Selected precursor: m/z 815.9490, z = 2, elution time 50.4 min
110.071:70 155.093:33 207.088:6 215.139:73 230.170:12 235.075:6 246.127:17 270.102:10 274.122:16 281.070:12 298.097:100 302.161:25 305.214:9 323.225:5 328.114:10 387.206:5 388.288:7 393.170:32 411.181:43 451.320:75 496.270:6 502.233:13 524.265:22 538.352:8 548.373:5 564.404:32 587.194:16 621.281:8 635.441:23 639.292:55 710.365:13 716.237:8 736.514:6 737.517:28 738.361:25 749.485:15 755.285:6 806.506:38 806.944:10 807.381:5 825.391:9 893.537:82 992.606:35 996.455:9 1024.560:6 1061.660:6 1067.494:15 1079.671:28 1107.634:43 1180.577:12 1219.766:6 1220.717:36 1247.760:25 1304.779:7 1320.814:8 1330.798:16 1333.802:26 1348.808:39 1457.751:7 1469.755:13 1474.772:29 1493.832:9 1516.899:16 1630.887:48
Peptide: HC[Carbamidomethyl]ILDVSGNAIK[TMTpro], probability 99%
Mods: carbamidomethylation on C2 and a TMTpro tag on K12
Formula: C64[13C]7H120N18[15N]2O21S
Monoisotopic mass: 1629.8833 Da
Mass error: +0.1 ppm
Precursor neutral mass: 1629.883 Da
Residues whose order the peaks leave open: none
Peaks accounted for: [(110.07, "immonium H"), (246.13, "int. C[Carbamidomethyl]I-CO"), (270.10, "a2"), (274.12, "int. C[Carbamidomethyl]I"), (298.10, "b2"), (305.21, "whole tag"), (387.21, "int. C[Carbamidomethyl]IL"), (393.17, "b3-H2O"), (411.18, "b3"), (451.32, "y1"), (496.27, "a4"), (502.23, "int. C[Carbamidomethyl]ILD"), (524.27, "b4"), (564.40, "y2"), (621.28, "b5-H2O"), (635.44, "y3"), (639.29, "b5"), (710.37, "a6"), (738.36, "b6"), (749.49, "y4"), (806.51, "y5"), (806.94, "prec-H2O 2+"), (807.38, "b7-H2O"), (825.39, "b7"), (893.54, "y6"), (992.61, "y7"), (996.46, "b9"), (1067.49, "b10"), (1107.63, "y8"), (1180.58, "b11"), (1220.72, "y9"), (1333.80, "y10"), (1493.83, "y11"), (1630.89, "prec")]

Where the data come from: Sample source (organism): Rattus norvegicus. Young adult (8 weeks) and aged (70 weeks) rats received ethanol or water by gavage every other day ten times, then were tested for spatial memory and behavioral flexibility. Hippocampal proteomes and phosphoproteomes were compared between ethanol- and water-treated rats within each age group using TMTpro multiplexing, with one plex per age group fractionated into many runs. Sample conditions: material: hippocampus; time: young adult (8 weeks old at start); tmt mix: ethanol gavage and water gavage rats; fraction: 22. Digestion enzyme: trypsin. Instrument = Q Exactive HF.